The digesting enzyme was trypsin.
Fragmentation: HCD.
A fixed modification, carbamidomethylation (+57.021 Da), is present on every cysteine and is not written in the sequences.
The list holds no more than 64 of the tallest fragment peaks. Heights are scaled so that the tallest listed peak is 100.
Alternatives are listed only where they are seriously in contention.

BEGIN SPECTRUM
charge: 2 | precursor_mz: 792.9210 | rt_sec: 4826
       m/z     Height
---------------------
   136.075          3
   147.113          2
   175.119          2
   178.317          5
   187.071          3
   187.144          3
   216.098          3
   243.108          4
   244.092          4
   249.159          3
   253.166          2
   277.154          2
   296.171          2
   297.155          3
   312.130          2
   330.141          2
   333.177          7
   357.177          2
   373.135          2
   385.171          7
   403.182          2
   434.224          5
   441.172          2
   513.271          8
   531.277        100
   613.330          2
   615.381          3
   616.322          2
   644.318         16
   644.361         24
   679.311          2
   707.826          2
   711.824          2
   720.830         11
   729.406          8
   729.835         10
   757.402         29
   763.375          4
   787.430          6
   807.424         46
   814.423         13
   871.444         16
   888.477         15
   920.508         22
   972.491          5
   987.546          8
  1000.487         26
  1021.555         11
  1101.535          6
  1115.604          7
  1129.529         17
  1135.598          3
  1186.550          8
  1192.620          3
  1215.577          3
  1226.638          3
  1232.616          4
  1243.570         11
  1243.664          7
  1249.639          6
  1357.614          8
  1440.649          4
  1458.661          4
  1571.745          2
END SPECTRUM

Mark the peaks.
175.119: y1 | 615.381: y5 | 787.430: y7 | 888.477: y8 | 987.546: y9 | 1115.604: y10 | 1243.664: y11 | 757.402: y14++ | 243.108: b3 | 871.444: y8-NH3 | 1226.638: y11-NH3 | 613.330: y11-H2O++

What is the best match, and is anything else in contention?
ANGVQQVTGDLVLDR
Confidence: almost certain, 99%
Likely interfering peptide: IRNEMLGGEEGGNTLYIPTGEK (3+, m/z 793.39): 147.113: y1 | 333.177: y3 | 434.224: y4 | 531.277: y5 | 644.318: b5 | 644.361: y6 | 807.424: y7 | 814.423: b7 | 920.508: y8 | 1000.487: b9 | 1021.555: y9 | 1129.529: b10 | 1135.598: y10 | 1186.550: b11 | 1192.620: y11 | 1243.570: b12 | 1249.639: y12 | 1357.614: b13 | 1458.661: b14 | 1571.745: b15